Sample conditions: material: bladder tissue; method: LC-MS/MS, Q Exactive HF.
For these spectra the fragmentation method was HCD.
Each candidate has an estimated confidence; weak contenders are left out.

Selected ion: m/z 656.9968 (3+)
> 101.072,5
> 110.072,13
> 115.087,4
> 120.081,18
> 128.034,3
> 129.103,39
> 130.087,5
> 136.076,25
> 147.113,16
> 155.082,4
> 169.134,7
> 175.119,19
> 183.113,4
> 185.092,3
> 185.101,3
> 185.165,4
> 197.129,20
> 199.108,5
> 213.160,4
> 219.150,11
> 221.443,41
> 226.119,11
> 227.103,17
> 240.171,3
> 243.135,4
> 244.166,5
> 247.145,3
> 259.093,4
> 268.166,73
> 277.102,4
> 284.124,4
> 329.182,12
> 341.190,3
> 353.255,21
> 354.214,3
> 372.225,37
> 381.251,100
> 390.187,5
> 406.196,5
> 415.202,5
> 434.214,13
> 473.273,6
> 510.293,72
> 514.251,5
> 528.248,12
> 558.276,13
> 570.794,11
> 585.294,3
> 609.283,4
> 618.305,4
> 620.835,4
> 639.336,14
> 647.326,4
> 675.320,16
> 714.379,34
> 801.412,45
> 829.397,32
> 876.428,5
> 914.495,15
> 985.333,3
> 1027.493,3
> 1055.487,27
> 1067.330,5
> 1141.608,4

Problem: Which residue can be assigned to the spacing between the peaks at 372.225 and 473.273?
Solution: The interval measures 101.048 and matches threonine (T), residue mass 101.048.

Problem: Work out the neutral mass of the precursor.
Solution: Subtract 1.00728 from the m/z and multiply the result by 3: 1967.969 Da.

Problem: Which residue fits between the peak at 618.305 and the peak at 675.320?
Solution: The separation is 57.015, consistent with glycine (G) at residue mass 57.021.

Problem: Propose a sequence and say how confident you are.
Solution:
1. YNRPSGPGPELSGPSTPQK: firm

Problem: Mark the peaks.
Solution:
101.072,immonium Q
129.103,y1-H2O
130.087,y1-NH3
136.076,immonium Y
147.113,y1
284.124,GPE internal
329.182,y6++
354.214,y3-H2O
372.225,y3
406.196,b8-H2O++
415.202,b8++
434.214,b3
473.273,y4
528.248,b10++
570.794,y11++
618.305,b5
647.326,a6
675.320,b6
714.379,y7
801.412,y8
829.397,b8
914.495,y9
1027.493,a10
1055.487,b10

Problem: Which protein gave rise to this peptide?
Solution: SWI/SNF-related matrix-associated actin-dependent regulator of chromatin subfamily A member 2 (SMARCA2, P51531), residues 259 to 277.

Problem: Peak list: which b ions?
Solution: b3, b5, b6, b8 and b10.

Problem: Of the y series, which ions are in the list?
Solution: y1, y3, y4, y6, y7, y8, y9 and y11.